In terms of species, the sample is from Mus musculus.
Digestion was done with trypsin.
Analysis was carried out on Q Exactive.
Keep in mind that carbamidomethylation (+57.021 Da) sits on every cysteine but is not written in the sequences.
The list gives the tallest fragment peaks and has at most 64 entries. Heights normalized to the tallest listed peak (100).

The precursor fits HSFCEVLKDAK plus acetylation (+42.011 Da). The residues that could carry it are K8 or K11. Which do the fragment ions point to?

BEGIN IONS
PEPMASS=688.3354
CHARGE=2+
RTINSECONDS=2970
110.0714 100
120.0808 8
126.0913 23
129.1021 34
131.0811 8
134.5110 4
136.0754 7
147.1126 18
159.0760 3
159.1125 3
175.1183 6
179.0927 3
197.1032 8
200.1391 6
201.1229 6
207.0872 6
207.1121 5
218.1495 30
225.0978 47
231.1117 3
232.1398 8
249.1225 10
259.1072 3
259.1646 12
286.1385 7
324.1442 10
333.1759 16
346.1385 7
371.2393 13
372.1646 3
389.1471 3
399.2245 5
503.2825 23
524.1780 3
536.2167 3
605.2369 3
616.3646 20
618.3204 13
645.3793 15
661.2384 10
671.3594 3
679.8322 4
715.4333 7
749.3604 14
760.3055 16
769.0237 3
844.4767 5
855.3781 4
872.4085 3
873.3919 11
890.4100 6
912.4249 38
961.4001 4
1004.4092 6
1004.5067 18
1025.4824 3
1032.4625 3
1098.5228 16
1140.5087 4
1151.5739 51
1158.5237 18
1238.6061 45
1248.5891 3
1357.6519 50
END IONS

site: K8 | peptide: HSFCEVLK(ac)DAK. The site that agrees with y1 at 147.1126, y2 at 218.1495 and b9 at 1158.5237 is K8 and not K11.

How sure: secure, 99%
Peak identities:
147.1126 y1
218.1495 y2
333.1759 y3
503.2825 y4
616.3646 y5
715.4333 y6
844.4767 y7
1004.5067 y8
1151.5739 y9
1238.6061 y10
225.0978 b2
372.1646 b3
661.2384 b5
760.3055 b6
873.3919 b7
1158.5237 b9
129.1021 y1-H2O
200.1391 y2-H2O
201.1229 y2-NH3
207.0872 b2-H2O
855.3781 b7-H2O
1025.4824 b8-H2O
1140.5087 b9-H2O
197.1032 a2
286.1385 internal K(ac)D
389.1471 internal CEV
399.2245 internal LK(ac)D
524.1780 internal SFCE
536.2167 internal FCEV
110.0714 immonium H
120.0808 immonium F
126.0913 immonium K(ac)-NH3